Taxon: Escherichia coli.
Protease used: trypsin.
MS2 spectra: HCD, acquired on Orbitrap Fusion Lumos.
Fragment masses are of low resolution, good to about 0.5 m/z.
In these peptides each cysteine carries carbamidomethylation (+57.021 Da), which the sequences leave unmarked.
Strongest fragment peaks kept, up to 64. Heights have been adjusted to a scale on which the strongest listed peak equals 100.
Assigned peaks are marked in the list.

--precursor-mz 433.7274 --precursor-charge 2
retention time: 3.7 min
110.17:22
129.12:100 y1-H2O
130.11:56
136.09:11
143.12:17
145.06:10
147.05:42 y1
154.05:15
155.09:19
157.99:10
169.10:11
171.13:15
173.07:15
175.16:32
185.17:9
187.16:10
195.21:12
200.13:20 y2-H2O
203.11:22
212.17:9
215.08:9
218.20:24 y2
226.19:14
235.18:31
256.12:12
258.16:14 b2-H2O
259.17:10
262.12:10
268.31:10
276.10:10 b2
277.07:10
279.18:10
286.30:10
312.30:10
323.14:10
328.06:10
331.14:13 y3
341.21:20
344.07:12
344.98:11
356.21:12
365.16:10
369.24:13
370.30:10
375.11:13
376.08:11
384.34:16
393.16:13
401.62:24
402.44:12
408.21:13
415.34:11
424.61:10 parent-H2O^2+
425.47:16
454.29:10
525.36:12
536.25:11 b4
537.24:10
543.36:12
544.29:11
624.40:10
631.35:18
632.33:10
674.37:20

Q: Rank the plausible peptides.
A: KM(ox)MEIAK (confidence 99%)

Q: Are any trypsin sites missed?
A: 1, C-terminal to K1.

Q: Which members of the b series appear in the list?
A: b2 and b4.

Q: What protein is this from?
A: Peptidase T (pepT, P65804), residues 293 to 299.